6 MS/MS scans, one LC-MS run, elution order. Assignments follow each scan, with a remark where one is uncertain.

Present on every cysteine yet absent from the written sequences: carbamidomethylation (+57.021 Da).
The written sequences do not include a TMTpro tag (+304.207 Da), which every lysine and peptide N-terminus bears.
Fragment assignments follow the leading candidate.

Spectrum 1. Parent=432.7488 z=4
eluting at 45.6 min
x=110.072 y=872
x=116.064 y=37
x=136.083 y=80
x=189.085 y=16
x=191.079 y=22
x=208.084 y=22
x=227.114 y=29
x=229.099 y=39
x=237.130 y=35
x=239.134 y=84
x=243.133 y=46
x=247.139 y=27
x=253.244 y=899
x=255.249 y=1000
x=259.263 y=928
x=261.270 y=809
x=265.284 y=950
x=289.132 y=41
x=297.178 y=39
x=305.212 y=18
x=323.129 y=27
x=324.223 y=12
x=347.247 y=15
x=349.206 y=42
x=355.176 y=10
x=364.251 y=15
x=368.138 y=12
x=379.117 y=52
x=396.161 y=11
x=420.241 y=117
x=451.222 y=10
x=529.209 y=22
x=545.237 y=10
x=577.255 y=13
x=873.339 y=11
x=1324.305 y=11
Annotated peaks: none made
Top candidate: none found
Precursor neutral mass: 1726.966 Da

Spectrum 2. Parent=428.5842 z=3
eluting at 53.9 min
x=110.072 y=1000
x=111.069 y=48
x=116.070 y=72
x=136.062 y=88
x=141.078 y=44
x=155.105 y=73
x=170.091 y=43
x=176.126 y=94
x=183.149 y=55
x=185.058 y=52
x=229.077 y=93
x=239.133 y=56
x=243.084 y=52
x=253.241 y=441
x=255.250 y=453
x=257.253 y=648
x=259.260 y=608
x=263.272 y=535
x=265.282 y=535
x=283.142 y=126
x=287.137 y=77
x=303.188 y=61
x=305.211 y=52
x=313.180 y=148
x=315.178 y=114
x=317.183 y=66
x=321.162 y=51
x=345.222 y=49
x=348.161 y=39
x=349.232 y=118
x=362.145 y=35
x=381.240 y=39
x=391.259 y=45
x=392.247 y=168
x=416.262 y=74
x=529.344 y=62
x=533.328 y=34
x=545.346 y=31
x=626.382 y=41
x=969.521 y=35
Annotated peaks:
immonium H: 110.072
b1: 392.247
y4: 416.262
y5: 529.344
y3: 345.222
Top candidate: SHEPLALGR (prob. 50%)
Precursor neutral mass: 1282.731 Da

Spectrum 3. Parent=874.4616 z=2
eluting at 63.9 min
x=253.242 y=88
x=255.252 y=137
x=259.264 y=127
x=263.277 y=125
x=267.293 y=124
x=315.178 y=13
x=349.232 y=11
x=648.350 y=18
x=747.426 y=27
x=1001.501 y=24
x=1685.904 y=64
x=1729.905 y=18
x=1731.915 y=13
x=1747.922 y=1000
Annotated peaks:
precursor: 1747.922
b5: 747.426
y11: 1001.501
Top candidate: ANSAVPSASGAAEGVR (prob. 60%)
Precursor neutral mass: 1746.909 Da

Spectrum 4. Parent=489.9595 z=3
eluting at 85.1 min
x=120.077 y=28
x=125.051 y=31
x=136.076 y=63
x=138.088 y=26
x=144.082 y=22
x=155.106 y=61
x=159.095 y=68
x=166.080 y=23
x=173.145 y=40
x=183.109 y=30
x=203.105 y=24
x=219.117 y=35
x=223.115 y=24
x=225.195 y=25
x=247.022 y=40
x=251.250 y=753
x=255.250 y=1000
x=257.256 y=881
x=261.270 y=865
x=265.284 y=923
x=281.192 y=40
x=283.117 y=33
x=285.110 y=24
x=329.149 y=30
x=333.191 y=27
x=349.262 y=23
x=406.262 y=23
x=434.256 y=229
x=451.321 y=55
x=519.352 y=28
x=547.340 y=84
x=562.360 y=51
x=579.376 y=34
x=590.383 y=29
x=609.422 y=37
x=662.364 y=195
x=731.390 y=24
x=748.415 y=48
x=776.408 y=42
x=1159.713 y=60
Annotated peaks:
b1: 434.256
b3: 662.364
b2: 547.340
y1: 451.321
a4: 748.415
b4: 776.408
y2: 579.376
a1: 406.262
Top candidate: ELDNLQK (prob. 90%)
Calculated monoisotopic mass: 1466.8590 Da; Precursor neutral mass: 1466.857 Da

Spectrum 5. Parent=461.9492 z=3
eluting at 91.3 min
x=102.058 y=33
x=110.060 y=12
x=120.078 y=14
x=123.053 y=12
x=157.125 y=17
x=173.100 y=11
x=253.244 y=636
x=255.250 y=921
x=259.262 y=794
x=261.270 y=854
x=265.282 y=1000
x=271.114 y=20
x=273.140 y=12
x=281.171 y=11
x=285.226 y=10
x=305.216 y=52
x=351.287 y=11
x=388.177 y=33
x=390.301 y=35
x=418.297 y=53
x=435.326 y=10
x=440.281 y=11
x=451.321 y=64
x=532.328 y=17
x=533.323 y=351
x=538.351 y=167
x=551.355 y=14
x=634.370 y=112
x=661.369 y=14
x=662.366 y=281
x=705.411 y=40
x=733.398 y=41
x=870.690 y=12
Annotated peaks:
b2: 533.323
b3: 662.366
y2: 538.351
a3: 634.370
y1: 451.321
cleaved tag: 305.216
b4: 733.398
a4: 705.411
Top candidate: DLEALSK (prob. 70%)
Precursor neutral mass: 1382.826 Da

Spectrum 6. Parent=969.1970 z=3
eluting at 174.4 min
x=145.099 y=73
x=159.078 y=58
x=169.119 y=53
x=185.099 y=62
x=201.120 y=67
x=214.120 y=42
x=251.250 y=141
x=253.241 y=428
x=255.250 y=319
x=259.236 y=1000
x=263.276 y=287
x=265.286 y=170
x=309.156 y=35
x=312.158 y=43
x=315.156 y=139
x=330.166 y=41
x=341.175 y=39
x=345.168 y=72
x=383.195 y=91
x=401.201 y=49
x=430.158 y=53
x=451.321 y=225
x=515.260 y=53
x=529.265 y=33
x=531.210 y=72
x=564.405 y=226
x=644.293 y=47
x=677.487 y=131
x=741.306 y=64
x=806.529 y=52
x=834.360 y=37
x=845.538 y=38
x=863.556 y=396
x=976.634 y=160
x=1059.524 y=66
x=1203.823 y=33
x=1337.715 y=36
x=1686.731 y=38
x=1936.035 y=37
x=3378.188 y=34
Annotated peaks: none made
Top candidate: no confident match
Precursor neutral mass: 2904.569 Da

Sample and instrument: The sample is from Cricetulus griseus. Digestion: trypsin. Acquisition instrument: timsTOF Pro.